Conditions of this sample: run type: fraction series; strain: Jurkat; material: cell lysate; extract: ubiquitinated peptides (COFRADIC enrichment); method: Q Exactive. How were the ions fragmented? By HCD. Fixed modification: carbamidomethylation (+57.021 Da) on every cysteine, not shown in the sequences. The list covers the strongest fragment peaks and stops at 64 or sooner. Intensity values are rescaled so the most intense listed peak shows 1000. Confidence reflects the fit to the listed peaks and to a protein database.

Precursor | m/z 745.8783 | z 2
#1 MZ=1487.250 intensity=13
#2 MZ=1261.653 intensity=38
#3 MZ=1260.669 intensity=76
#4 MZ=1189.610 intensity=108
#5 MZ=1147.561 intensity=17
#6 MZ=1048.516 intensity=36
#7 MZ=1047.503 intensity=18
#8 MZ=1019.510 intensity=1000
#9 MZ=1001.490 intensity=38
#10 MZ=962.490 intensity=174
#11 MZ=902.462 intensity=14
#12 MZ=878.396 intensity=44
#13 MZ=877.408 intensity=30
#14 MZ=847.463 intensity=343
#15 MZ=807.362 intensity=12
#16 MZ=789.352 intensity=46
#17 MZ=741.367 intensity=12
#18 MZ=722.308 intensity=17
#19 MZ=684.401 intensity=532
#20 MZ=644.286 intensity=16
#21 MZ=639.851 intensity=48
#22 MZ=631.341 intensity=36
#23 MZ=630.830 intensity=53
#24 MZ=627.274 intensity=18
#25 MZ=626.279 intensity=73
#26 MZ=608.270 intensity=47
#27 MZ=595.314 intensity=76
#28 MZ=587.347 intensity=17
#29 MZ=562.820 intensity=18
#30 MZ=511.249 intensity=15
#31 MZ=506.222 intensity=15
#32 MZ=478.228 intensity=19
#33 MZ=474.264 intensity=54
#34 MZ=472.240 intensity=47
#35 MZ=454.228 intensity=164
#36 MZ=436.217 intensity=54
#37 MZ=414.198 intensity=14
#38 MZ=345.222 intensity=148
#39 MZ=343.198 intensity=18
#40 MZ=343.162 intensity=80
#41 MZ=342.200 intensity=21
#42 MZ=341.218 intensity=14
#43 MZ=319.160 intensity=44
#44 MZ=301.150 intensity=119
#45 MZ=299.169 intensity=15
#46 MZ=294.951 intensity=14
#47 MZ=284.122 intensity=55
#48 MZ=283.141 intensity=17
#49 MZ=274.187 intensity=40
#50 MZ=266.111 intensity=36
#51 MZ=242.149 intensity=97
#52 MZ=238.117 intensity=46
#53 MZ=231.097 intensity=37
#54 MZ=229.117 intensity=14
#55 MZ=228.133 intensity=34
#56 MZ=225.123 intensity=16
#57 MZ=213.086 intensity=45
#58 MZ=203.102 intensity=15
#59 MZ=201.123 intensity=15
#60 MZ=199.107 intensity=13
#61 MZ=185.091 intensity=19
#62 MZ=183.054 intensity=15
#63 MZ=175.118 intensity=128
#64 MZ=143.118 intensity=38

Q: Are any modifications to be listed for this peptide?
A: Yes, list acetylation on K4.

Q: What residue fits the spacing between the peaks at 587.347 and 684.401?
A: Here the gap is 97.054, a match for proline (P) with its residue mass of 97.053.

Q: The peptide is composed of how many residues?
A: 13 residues.

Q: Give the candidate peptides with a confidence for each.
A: ETAK[Acetyl]GDYPLEAVR - 99%

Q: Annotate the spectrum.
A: [(1019.510, "y9"), (684.401, "y6"), (847.463, "y7"), (962.490, "y8"), (454.228, "b4-18"), (345.222, "y3"), (175.118, "y1"), (1189.610, "y10"), (242.149, "int(AK[Acetyl])"), (343.162, "int(K[Acetyl]GD)"), (595.314, "y10^2"), (626.279, "b6-18"), (284.122, "b3-18"), (474.264, "y4"), (630.830, "y11^2"), (472.240, "b4"), (213.086, "b2-18"), (274.187, "y2"), (143.118, "imm. K(ac)"), (1001.490, "y9-18"), (231.097, "b2"), (228.133, "int(K[Acetyl]G)"), (343.198, "int(TAK[Acetyl])"), (587.347, "y5"), (644.286, "b6"), (299.169, "int(AK[Acetyl]G)"), (511.249, "b5-18"), (506.222, "int(K[Acetyl]GDY)"), (203.102, "a2"), (414.198, "int(AK[Acetyl]GD)")]